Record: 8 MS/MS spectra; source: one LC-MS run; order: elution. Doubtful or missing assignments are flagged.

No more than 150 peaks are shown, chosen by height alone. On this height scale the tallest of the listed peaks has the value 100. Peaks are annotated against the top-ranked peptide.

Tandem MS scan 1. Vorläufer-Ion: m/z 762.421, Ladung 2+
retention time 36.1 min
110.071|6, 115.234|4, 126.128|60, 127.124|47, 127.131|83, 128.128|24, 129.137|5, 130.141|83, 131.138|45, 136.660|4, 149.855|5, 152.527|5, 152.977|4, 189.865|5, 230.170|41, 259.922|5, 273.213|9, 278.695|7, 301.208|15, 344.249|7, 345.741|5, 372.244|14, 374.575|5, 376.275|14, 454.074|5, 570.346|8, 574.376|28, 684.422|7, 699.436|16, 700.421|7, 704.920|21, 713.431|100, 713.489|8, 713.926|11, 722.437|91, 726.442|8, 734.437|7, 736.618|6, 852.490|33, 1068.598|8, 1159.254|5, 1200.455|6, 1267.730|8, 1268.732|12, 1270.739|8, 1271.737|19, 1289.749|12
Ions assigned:
| m/z | ion |
|---|---|
| 376.275 | y1 +K(+229.16) |
| 574.376 | y3 +PT |
| 301.208 | b1 +(+229.16)-A |
| 372.244 | b2 +A |
| 570.346 | b4 +PT |
| 726.442 | b5 +R |
| 700.421 | y5-H3PO4 |
| 852.490 | b7-H3PO4 |
| 273.213 | a1 |
| 344.249 | a2 |
| 713.431 | precursor-H3PO4++ |
| 230.170 | tag ion |
| 126.128 | reporter |
| 127.124 | reporter |
| 127.131 | reporter |
| 128.128 | reporter |
| 129.137 | reporter |
| 130.141 | reporter |
| 131.138 | reporter |
| 713.926 | precursor-H3PO4++ iso1 |
Top candidate: (+229.16)-AAPTRGS(+79.97)PTK(+229.16)
How sure: 99%
Other contenders: -
Matched intensity: 68%
Precursor neutral mass: 1522.827 Da

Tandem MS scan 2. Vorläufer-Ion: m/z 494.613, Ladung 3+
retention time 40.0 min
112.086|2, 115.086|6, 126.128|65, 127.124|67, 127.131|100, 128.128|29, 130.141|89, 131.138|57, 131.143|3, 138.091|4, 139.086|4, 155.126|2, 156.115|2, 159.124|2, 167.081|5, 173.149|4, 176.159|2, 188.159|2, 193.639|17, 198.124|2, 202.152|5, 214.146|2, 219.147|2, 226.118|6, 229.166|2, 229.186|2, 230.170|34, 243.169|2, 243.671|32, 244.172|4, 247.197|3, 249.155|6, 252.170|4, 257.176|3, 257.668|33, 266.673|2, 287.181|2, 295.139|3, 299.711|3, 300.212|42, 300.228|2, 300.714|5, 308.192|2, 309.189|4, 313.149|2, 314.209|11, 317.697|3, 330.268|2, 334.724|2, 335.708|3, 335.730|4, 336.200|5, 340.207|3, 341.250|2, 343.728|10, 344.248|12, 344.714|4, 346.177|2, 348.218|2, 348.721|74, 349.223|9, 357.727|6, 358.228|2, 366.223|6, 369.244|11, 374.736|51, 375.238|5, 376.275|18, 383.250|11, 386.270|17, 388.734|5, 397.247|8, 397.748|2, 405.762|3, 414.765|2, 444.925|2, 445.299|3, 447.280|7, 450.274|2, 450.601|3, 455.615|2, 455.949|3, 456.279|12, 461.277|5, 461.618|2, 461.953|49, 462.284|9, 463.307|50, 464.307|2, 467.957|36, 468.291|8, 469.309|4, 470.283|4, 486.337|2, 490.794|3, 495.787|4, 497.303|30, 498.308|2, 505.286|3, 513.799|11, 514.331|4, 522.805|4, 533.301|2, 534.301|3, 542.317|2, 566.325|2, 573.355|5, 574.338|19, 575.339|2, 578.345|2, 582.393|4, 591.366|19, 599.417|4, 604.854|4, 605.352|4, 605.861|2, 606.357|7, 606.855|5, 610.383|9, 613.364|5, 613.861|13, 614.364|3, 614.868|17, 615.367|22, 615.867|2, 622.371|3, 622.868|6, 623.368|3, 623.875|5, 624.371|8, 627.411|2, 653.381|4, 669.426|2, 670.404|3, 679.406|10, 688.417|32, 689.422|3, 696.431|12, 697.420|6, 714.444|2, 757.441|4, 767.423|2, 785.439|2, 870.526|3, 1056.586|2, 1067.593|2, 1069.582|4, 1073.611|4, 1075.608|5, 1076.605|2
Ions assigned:
| m/z | ion |
|---|---|
| 376.275 | y1 +K(+229.16) |
| 463.307 | y2 +S |
| 591.366 | y3 +Q |
| 688.417 | y4 +P |
| 344.714 | y4++ |
| 386.270 | b1 +(+229.16)-R |
| 193.639 | b1++ |
| 514.331 | b2 +Q |
| 257.668 | b2++ |
| 627.411 | b3 +L |
| 314.209 | b3++ |
| 445.299 | y2-H2O |
| 573.355 | y3-H2O |
| 574.338 | y3-NH3 |
| 287.181 | y3-H2O++ |
| 670.404 | y4-H2O |
| 335.708 | y4-H2O++ |
| 336.200 | y4-NH3++ |
| 757.441 | y5-H3PO4 |
| 870.526 | y6-H3PO4 |
| 497.303 | b2-NH3 |
| 249.155 | b2-NH3++ |
| 610.383 | b3-NH3 |
| 696.431 | b4-H3PO4 |
| 348.721 | b4-H3PO4++ |
| 397.247 | b5-H3PO4++ |
| 461.277 | b6-H3PO4++ |
| 486.337 | a2 |
| 599.417 | a3 |
| 461.953 | precursor-H3PO4+++ |
| 198.124 | int(PQ-CO) |
| 226.118 | int(PQ) |
| 295.139 | int(PQS-H2O) |
| 313.149 | int(PQS) |
| 112.086 | R-NH3 immonium |
| 230.170 | tag ion |
| 126.128 | reporter |
| 127.124 | reporter |
| 127.131 | reporter |
| 128.128 | reporter |
| 130.141 | reporter |
| 131.138 | reporter |
| 131.143 | reporter |
| 349.223 | b4-H3PO4++ iso1 |
| 397.748 | b5-H3PO4++ iso1 |
| 462.284 | precursor-H3PO4+++ iso1 |
| 464.307 | y2 iso1 |
| 498.308 | b2-NH3 iso1 |
| 575.339 | y3-NH3 iso1 |
| 689.422 | y4 iso1 |
Top candidate: (+229.16)-RQLS(+79.97)PQSK(+229.16)
How sure: 99%
Other contenders: -
Matched intensity: 62%
Precursor neutral mass: 1480.817 Da

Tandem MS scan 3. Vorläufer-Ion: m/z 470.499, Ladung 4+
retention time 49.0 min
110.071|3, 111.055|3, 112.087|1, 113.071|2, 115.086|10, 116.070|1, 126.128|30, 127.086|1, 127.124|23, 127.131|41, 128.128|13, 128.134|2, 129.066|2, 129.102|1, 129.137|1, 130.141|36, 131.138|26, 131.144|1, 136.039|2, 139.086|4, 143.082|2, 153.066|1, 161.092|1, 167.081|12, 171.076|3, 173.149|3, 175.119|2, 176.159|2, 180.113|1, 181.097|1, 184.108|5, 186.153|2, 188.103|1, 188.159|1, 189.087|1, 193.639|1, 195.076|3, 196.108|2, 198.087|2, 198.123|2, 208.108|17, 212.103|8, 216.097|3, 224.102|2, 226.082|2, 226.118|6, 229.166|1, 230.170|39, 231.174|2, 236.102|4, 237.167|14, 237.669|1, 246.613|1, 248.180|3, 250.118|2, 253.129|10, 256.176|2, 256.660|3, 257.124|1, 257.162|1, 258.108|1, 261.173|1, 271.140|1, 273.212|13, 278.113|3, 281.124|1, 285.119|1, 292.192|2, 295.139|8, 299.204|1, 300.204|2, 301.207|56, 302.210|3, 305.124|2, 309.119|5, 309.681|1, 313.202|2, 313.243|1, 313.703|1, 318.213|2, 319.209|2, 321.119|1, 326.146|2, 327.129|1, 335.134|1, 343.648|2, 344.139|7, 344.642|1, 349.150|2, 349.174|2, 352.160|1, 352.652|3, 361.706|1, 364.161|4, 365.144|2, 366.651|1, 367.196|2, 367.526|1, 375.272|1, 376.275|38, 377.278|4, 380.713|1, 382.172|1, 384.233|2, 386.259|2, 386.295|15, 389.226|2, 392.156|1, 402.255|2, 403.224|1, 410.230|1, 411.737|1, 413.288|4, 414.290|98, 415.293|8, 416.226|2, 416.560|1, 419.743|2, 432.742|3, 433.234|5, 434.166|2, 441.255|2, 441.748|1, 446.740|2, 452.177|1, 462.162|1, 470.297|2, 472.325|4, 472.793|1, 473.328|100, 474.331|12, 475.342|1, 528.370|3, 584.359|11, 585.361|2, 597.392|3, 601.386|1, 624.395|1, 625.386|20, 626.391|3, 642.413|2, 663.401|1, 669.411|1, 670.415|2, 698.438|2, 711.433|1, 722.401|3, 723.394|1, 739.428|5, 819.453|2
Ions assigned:
| m/z | ion |
|---|---|
| 376.275 | y1 +K(+229.16) |
| 473.328 | y2 +P |
| 237.167 | y2++ |
| 601.386 | y3 +Q |
| 698.438 | y4 +P |
| 301.207 | b1 +(+229.16)-A |
| 414.290 | b2 +L |
| 625.386 | b4 +PN |
| 739.428 | b5 +N |
| 584.359 | y3-NH3 |
| 384.233 | y5-H3PO4++ |
| 722.401 | b5-NH3 |
| 273.212 | a1 |
| 386.295 | a2 |
| 597.392 | a4 |
| 711.433 | a5 |
| 161.092 | int(TS-CO) |
| 171.076 | int(TS-H2O) |
| 184.108 | int(PN-CO) |
| 188.103 | int(NT-CO) |
| 189.087 | int(TS) |
| 198.087 | int(NT-H2O) |
| 198.123 | int(PQ-CO) |
| 212.103 | int(PN) |
| 216.097 | int(NT) |
| 226.118 | int(PQ) |
| 326.146 | int(PNN) |
| 230.170 | tag ion |
| 126.128 | reporter |
| 127.124 | reporter |
| 127.131 | reporter |
| 128.128 | reporter |
| 128.134 | reporter |
| 129.137 | reporter |
| 130.141 | reporter |
| 131.138 | reporter |
| 131.144 | reporter |
| 231.174 | tag ion iso1 |
| 237.669 | y2++ iso1 |
| 302.210 | b1 iso1 |
| 377.278 | y1 iso1 |
| 415.293 | b2 iso1 |
| 474.331 | y2 iso1 |
| 585.361 | y3-NH3 iso1 |
| 626.391 | b4 iso1 |
Top candidate: (+229.16)-ALPNNTSSS(+79.97)PQPK(+229.16)
How sure: 70%
Other contenders: (+229.16)-ALPNNT(+79.97)SSSPQPK(+229.16) (prob. 15%); (+229.16)-ALPNNTS(+79.97)SSPQPK(+229.16) (prob. 5%)
These differ only in where the modification sits.
Precursor neutral mass: 1877.967 Da

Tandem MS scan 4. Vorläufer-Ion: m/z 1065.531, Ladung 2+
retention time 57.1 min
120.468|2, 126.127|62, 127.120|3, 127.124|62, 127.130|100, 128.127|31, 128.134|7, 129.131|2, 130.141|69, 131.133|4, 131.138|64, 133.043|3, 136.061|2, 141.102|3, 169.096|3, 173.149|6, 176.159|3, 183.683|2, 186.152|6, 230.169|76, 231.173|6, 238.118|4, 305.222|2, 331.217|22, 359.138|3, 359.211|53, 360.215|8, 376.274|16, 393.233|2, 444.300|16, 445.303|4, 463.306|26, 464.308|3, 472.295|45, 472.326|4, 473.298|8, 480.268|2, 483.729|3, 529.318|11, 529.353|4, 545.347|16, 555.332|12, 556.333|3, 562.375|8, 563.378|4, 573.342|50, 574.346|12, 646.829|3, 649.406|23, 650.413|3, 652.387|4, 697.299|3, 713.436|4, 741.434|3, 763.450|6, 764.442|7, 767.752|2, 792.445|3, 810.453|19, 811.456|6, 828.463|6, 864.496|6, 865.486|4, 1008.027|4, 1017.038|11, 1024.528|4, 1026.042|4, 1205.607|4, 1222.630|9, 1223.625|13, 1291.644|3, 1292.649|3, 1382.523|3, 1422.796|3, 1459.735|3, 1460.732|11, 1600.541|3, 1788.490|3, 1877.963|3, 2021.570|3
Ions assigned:
| m/z | ion |
|---|---|
| 376.274 | y1 +K(+229.16) |
| 463.306 | y2 +S |
| 562.375 | y3 +V |
| 649.406 | y4 +S |
| 763.450 | y5 +N |
| 864.496 | y6 +T |
| 1024.528 | y7 +C(+57.02) |
| 1222.630 | y9 +PT |
| 359.211 | b1 +(+229.16)-E |
| 472.295 | b2 +L |
| 573.342 | b3 +T |
| 741.434 | b5 +PA |
| 1205.607 | y9-NH3 |
| 1291.644 | y10-H3PO4 |
| 1459.735 | y12-H3PO4 |
| 555.332 | b3-H2O |
| 652.387 | b4-H2O |
| 810.453 | b6-H3PO4 |
| 331.217 | a1 |
| 444.300 | a2 |
| 545.347 | a3 |
| 713.436 | a5 |
| 141.102 | int(PA-CO) |
| 169.096 | int(PA) |
| 359.138 | int(PTC(+57.02)) |
| 133.043 | C(cam) immonium |
| 230.169 | tag ion |
| 126.127 | reporter |
| 127.120 | reporter |
| 127.124 | reporter |
| 127.130 | reporter |
| 128.127 | reporter |
| 128.134 | reporter |
| 129.131 | reporter |
| 130.141 | reporter |
| 131.133 | reporter |
| 131.138 | reporter |
| 231.173 | tag ion iso1 |
| 360.215 | b1 iso1 |
| 445.303 | a2 iso1 |
| 464.308 | y2 iso1 |
| 473.298 | b2 iso1 |
| 556.333 | b3-H2O iso1 |
| 563.378 | y3 iso1 |
| 574.346 | b3 iso1 |
| 650.413 | y4 iso1 |
| 811.456 | b6-H3PO4 iso1 |
| 1223.625 | y9 iso1 |
| 1292.649 | y10-H3PO4 iso1 |
Top candidate: (+229.16)-ELTPAS(+79.97)PTC(+57.02)TNSVSK(+229.16)
How sure: 95%
Other contenders: -
Matched intensity: 88%
Precursor neutral mass: 2129.047 Da

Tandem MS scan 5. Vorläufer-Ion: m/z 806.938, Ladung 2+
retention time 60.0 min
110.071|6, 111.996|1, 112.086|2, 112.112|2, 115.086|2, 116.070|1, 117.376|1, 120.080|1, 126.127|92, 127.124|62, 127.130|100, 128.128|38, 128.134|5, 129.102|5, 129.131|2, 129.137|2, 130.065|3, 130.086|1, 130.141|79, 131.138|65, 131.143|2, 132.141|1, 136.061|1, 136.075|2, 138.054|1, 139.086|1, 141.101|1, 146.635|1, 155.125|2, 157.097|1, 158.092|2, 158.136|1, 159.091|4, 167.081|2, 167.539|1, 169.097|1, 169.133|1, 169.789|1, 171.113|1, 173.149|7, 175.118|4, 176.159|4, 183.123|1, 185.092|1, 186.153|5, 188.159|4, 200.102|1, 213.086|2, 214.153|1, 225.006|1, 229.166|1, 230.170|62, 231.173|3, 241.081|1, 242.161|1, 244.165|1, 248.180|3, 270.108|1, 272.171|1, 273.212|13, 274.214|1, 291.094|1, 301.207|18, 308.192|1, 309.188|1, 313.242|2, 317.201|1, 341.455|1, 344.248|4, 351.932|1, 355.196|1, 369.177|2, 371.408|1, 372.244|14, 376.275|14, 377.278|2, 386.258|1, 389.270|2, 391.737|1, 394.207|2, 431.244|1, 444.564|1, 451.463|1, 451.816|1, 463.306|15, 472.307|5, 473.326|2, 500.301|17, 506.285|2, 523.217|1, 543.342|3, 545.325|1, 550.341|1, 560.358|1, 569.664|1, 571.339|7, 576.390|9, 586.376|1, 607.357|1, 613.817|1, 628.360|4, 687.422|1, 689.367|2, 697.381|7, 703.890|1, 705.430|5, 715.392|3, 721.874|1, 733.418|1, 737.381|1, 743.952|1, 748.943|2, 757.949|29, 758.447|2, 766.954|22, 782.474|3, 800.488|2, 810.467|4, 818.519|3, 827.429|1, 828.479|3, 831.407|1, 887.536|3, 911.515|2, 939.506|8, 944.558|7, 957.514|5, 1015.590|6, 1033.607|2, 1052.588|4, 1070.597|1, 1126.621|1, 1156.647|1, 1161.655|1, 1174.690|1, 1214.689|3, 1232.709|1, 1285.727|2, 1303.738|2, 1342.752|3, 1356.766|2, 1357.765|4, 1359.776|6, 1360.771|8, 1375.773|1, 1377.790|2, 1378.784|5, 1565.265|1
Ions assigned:
| m/z | ion |
|---|---|
| 376.275 | y1 +K(+229.16) |
| 463.306 | y2 +S |
| 576.390 | y3 +I |
| 705.430 | y4 +E |
| 818.519 | y5 +L |
| 301.207 | b1 +(+229.16)-A |
| 372.244 | b2 +A |
| 500.301 | b3 +Q |
| 571.339 | b4 +A |
| 628.360 | b5 +G |
| 687.422 | y4-H2O |
| 887.536 | y6-H3PO4 |
| 944.558 | y7-H3PO4 |
| 1015.590 | y8-H3PO4 |
| 1214.689 | y10-H3PO4 |
| 697.381 | b6-H3PO4 |
| 810.467 | b7-H3PO4 |
| 939.506 | b8-H3PO4 |
| 1052.588 | b9-H3PO4 |
| 273.212 | a1 |
| 344.248 | a2 |
| 472.307 | a3 |
| 543.342 | a4 |
| 757.949 | precursor-H3PO4++ |
| 200.102 | int(AQ) |
| 523.217 | int(S(+79.97)LEI) |
| 230.170 | tag ion |
| 126.127 | reporter |
| 127.124 | reporter |
| 127.130 | reporter |
| 128.128 | reporter |
| 128.134 | reporter |
| 129.131 | reporter |
| 129.137 | reporter |
| 130.141 | reporter |
| 131.138 | reporter |
| 131.143 | reporter |
| 132.141 | reporter iso1 |
| 231.173 | tag ion iso1 |
| 274.214 | a1 iso1 |
| 377.278 | y1 iso1 |
| 758.447 | precursor-H3PO4++ iso1 |
Top candidate: (+229.16)-AAQAGS(+79.97)LEISK(+229.16)
How sure: 99%
Other contenders: -
Matched intensity: 77%
Precursor neutral mass: 1611.861 Da

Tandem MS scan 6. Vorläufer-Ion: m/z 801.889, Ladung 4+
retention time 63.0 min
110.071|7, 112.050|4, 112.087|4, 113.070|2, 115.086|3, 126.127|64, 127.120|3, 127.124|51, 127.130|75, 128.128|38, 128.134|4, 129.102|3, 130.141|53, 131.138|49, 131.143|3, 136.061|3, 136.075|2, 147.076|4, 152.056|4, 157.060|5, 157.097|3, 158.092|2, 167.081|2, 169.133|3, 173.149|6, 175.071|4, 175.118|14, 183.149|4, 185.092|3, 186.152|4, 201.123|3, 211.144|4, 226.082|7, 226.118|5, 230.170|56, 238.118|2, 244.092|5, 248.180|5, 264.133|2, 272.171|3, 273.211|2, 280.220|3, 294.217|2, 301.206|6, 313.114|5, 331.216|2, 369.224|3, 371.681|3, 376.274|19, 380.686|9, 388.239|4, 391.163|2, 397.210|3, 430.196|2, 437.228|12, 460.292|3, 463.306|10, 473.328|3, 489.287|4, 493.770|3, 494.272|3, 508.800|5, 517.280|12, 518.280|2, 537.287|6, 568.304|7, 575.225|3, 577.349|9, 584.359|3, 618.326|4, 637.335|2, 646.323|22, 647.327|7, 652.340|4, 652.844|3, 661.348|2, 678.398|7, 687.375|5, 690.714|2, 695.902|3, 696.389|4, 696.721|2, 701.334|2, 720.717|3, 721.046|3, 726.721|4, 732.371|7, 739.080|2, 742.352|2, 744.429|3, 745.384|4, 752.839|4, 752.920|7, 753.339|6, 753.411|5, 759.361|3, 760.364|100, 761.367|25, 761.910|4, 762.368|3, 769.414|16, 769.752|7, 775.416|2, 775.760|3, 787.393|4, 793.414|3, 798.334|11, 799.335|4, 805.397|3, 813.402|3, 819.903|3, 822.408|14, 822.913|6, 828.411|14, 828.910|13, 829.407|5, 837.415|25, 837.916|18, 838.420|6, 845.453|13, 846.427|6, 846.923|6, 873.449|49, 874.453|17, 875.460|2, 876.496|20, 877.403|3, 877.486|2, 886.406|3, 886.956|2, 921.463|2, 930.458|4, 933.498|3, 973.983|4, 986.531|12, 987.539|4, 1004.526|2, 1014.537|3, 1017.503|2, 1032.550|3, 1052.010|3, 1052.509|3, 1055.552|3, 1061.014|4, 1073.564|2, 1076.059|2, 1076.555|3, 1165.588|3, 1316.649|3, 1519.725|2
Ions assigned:
| m/z | ion |
|---|---|
| 376.274 | y1 +K(+229.16) |
| 463.306 | y2 +S |
| 577.349 | y3 +N |
| 678.398 | y4 +T |
| 876.496 | y6 +PT |
| 701.334 | y10++ |
| 886.406 | y14++ |
| 301.206 | b1 +(+229.16)-A |
| 388.239 | b2 +S |
| 517.280 | b3 +E |
| 646.323 | b4 +E |
| 760.364 | b5 +N |
| 873.449 | b6 +L |
| 986.531 | b7 +L |
| 1073.564 | b8 +S |
| 1032.550 | y8-H3PO4 |
| 652.340 | y10-H3PO4++ |
| 837.415 | y14-H3PO4++ |
| 877.403 | y14-H2O++ |
| 886.956 | y15-H3PO4++ |
| 930.458 | y16-H3PO4++ |
| 973.983 | y17-H3PO4++ |
| 1017.503 | y18-H3PO4++ |
| 1061.014 | y19-H3PO4++ |
| 742.352 | b5-H2O |
| 1055.552 | b8-H2O |
| 1316.649 | b11-H2O |
| 273.211 | a1 |
| 489.287 | a3 |
| 618.326 | a4 |
| 732.371 | a5 |
| 845.453 | a6 |
| 147.076 | int(SS-CO) |
| 157.060 | int(SS-H2O) |
| 157.097 | int(PS-CO) |
| 167.081 | int(PS-H2O) |
| 175.071 | int(SS) |
| 185.092 | int(PS) |
| 201.123 | int(LS) |
| 226.082 | int(EN-H2O) |
| 244.092 | int(EN) |
| 112.087 | R-NH3 immonium |
| 230.170 | tag ion |
| 126.127 | reporter |
| 127.120 | reporter |
| 127.124 | reporter |
| 127.130 | reporter |
| 128.128 | reporter |
| 128.134 | reporter |
| 130.141 | reporter |
| 131.138 | reporter |
| 131.143 | reporter |
| 518.280 | b3 iso1 |
| 647.327 | b4 iso1 |
| 652.844 | y10-H3PO4++ iso1 |
| 761.367 | b5 iso1 |
| 762.368 | b5 iso2 |
| 837.916 | y14-H3PO4++ iso1 |
| 838.420 | y14-H3PO4++ iso2 |
| 874.453 | b6 iso1 |
| 875.460 | b6 iso2 |
| 987.539 | b7 iso1 |
Top candidate: (+229.16)-ASEENLLSSSSVPSADRDSS(+79.97)PTTNSK(+229.16)
How sure: 75%
Other contenders: (+229.16)-ASEENLLSSSSVPSADRDS(+79.97)SPTTNSK(+229.16) (prob. 15%); (+229.16)-ASEENLLSSSSVPS(+79.97)ADRDSSPTTNSK(+229.16) (prob. 10%)
These differ only in where the modification sits.
Precursor neutral mass: 3203.527 Da

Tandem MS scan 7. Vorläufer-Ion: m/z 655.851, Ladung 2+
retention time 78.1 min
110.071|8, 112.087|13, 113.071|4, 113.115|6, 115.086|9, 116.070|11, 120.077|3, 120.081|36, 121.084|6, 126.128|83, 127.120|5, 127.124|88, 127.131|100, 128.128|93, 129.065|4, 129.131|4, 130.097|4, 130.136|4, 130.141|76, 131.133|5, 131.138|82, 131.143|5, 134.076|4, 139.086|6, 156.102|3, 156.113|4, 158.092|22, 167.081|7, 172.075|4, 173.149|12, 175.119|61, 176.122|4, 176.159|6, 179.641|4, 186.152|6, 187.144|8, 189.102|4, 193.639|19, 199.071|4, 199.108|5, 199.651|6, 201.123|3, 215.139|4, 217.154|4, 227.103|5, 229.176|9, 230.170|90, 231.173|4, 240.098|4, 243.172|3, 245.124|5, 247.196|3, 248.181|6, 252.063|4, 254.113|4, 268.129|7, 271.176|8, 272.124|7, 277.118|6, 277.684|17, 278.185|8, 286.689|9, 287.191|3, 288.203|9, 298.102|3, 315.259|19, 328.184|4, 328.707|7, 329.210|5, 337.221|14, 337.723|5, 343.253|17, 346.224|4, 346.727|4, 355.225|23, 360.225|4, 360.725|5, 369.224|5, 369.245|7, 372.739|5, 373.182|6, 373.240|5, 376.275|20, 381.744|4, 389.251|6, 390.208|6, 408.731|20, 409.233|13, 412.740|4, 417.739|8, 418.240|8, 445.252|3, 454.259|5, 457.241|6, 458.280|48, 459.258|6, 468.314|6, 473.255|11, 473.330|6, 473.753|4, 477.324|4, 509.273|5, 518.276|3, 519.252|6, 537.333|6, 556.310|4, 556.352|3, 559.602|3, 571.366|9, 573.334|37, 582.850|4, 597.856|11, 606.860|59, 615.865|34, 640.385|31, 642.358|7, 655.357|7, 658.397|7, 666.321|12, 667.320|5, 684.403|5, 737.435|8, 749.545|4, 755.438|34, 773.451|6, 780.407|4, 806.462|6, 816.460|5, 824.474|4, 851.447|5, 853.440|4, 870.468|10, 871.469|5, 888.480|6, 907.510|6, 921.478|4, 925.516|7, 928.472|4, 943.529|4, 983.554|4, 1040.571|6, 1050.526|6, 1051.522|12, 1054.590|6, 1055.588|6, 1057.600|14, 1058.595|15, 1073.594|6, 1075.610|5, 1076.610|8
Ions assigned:
| m/z | ion |
|---|---|
| 175.119 | y1 +R |
| 288.203 | y2 +L |
| 389.251 | y3 +T |
| 573.334 | y5 +PS |
| 343.253 | b1 +(+229.16)-I |
| 458.280 | b2 +D |
| 571.366 | b3 +I |
| 158.092 | y1-NH3 |
| 271.176 | y2-NH3 |
| 459.258 | y4-NH3 |
| 556.310 | y5-NH3 |
| 642.358 | y6-H3PO4 |
| 755.438 | y7-H3PO4 |
| 870.468 | y8-H3PO4 |
| 640.385 | b4-H3PO4 |
| 737.435 | b5-H3PO4 |
| 824.474 | b6-H3PO4 |
| 925.516 | b7-H3PO4 |
| 315.259 | a1 |
| 606.860 | precursor-H3PO4++ |
| 112.087 | R-NH3 immonium |
| 230.170 | tag ion |
| 126.128 | reporter |
| 127.120 | reporter |
| 127.124 | reporter |
| 127.131 | reporter |
| 128.128 | reporter |
| 129.131 | reporter |
| 130.136 | reporter |
| 130.141 | reporter |
| 131.133 | reporter |
| 131.138 | reporter |
| 131.143 | reporter |
| 176.122 | y1 iso1 |
| 231.173 | tag ion iso1 |
| 871.469 | y8-H3PO4 iso1 |
Top candidate: (+229.16)-IDIS(+79.97)PSTLR
How sure: 99%
Other contenders: -
Matched intensity: 57%
Precursor neutral mass: 1309.687 Da

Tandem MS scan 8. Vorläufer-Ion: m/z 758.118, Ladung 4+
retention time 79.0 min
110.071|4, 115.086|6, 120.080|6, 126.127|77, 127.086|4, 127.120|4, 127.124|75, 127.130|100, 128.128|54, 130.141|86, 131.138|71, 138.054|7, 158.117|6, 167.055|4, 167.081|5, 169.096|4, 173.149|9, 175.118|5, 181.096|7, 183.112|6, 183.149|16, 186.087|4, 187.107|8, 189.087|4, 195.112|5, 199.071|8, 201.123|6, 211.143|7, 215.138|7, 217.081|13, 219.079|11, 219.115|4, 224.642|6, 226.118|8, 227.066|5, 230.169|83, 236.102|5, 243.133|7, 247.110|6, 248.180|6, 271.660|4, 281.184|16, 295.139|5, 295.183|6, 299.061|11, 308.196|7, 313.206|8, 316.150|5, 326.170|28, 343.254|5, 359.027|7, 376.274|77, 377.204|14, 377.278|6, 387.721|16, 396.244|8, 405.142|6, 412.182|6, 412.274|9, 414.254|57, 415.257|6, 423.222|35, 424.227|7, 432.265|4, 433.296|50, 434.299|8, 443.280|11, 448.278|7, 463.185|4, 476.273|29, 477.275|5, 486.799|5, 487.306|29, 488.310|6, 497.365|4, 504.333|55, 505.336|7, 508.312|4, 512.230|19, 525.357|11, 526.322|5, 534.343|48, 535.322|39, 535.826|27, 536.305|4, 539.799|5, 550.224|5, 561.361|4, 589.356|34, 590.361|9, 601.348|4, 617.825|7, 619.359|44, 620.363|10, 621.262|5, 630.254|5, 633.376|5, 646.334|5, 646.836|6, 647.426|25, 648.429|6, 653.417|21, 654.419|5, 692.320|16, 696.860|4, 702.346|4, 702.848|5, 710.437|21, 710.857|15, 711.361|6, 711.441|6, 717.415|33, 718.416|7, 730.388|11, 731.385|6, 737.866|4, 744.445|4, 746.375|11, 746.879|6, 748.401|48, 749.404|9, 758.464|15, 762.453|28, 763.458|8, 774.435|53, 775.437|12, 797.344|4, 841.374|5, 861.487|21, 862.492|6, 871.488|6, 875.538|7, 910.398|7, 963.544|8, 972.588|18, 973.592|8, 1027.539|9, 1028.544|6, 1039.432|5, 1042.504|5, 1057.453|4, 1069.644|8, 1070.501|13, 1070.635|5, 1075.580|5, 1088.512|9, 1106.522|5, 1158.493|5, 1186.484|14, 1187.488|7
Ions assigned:
| m/z | ion |
|---|---|
| 376.274 | y1 +K(+229.16) |
| 504.333 | y2 +Q |
| 619.359 | y3 +D |
| 748.401 | y4 +E |
| 861.487 | y5 +L |
| 1075.580 | y7 +DV |
| 377.204 | b1 +(+229.16)-M(+15.99) |
| 476.273 | b2 +V |
| 589.356 | b3 +I |
| 717.415 | b4 +Q |
| 774.435 | b5 +G |
| 871.488 | b6 +P |
| 487.306 | y2-NH3 |
| 601.348 | y3-H2O |
| 730.388 | y4-H2O |
| 412.274 | b2-CH4SO |
| 525.357 | b3-CH4SO |
| 653.417 | b4-CH4SO |
| 710.437 | b5-CH4SO |
| 1027.539 | b8-H3PO4 |
| 448.278 | a2 |
| 561.361 | a3 |
| 316.150 | int(VTD) |
| 405.142 | int(GEAM(+15.99)) |
| 412.182 | int(PQGE) |
| 463.185 | int(M(+15.99)VTD) |
| 630.254 | int(PQGEAM(+15.99)) |
| 230.169 | tag ion |
| 126.127 | reporter |
| 127.120 | reporter |
| 127.124 | reporter |
| 127.130 | reporter |
| 128.128 | reporter |
| 130.141 | reporter |
| 131.138 | reporter |
| 377.278 | y1 iso1 |
| 477.275 | b2 iso1 |
| 488.310 | y2-NH3 iso1 |
| 505.336 | y2 iso1 |
| 590.361 | b3 iso1 |
| 620.363 | y3 iso1 |
| 654.419 | b4-CH4SO iso1 |
| 711.441 | b5-CH4SO iso1 |
| 718.416 | b4 iso1 |
| 731.385 | y4-H2O iso1 |
| 749.404 | y4 iso1 |
| 775.437 | b5 iso1 |
| 862.492 | y5 iso1 |
| 1028.544 | b8-H3PO4 iso1 |
Top candidate: (+229.16)-M(+15.99)VIQGPSS(+79.97)PQGEAM(+15.99)VTDVLEDQK(+229.16)
How sure: 70%
Other contenders: (+229.16)-M(+15.99)VIQGPS(+79.97)SPQGEAM(+15.99)VTDVLEDQK(+229.16) (prob. 25%)
These differ only in where the modification sits.
Precursor neutral mass: 3028.443 Da

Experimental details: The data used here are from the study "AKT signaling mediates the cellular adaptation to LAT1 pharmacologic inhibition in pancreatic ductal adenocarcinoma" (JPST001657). Source organism: Homo sapiens. The study asks how pancreatic cancer cells adapt to pharmacologic inhibition of the amino acid transporter LAT1. MIA PaCa-2 cells were treated with the LAT1 inhibitor JPH203, and a second experiment combined it with the AKT inhibitor MK-2206. Each experiment is one TMT-multiplexed set: the phosphoproteomics set was enriched by IMAC and run as several fractions, and the combination set was run as two runs. The proteins underwent trypsin digestion. The data come from Q Exactive.